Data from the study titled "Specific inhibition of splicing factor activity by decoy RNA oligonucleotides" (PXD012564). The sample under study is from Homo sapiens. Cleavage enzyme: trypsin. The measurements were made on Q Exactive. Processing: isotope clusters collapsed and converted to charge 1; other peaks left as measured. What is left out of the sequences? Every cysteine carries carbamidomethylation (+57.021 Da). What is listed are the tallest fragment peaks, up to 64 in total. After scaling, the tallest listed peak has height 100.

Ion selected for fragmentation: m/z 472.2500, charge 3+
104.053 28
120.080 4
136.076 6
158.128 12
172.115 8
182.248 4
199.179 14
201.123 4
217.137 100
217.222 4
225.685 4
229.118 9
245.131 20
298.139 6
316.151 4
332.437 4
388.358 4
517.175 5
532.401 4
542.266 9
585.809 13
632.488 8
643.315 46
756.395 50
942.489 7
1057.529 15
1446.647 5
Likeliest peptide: MLLDSVLTTHER
Confidence: 0.99
Mods: none | Theoretical neutral mass: 1413.7286 Da | Error: -0.3 ppm | Share of listed intensity explained: 78% | Protein match: Large ribosomal subunit protein mL48 (MRPL48, Q96GC5) | Position in protein: 144-155 | Species: Homo sapiens | Neutral mass: 1413.728 Da | Stretches of unproven order: M1-L2, S5-V6, T9-R12
Assigned peaks:
imm(M)	104.053
int. LD-CO	201.123
a2	217.137
int. LD	229.118
b2	245.131
int. LDS-H2O	298.139
int. LDS	316.151
y4	542.266
y10²⁺	585.809
y5	643.315
y6	756.395
y8	942.489
y9	1057.529